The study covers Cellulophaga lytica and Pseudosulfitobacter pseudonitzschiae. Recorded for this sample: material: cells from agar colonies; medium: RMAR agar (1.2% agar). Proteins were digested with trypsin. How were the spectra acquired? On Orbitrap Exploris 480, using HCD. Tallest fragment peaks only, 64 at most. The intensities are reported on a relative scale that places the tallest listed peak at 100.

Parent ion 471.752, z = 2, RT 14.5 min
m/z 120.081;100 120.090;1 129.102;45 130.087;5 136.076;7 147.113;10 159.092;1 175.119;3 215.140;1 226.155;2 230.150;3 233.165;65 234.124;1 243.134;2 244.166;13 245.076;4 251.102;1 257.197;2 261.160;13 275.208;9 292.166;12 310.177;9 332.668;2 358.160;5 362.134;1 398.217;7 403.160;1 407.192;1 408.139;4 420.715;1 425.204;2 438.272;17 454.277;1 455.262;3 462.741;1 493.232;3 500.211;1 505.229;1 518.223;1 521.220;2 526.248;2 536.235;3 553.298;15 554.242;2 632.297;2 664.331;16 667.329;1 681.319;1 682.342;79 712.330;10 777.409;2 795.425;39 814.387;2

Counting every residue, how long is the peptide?
7 residues.

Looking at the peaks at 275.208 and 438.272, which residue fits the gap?
The match is tyrosine (Y): gap 163.064, residue mass 163.063.

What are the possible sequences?
FLEDYKK
Confidence: secure, 99%
Competing matches: -

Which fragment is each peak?
F immonium: 120.081
y1-H2O: 129.102
y1-NH3: 130.087
Y immonium: 136.076
y1: 147.113
int LE-CO: 215.140
a2: 233.165
int LE: 243.134
int ED: 245.076
y2-H2O: 257.197
b2: 261.160
y2: 275.208
int YK: 292.166
y5-H2O++: 332.668
int LED: 358.160
y6++: 398.217
int DYK: 407.192
int EDY: 408.139
y3: 438.272
parent-H2O++: 462.741
b4: 505.229
int EDYK: 536.235
y4: 553.298
y5-H2O: 664.331
y5: 682.342
y6-H2O: 777.409
y6: 795.425

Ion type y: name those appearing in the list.
y1, y2, y3, y4, y5 and y6.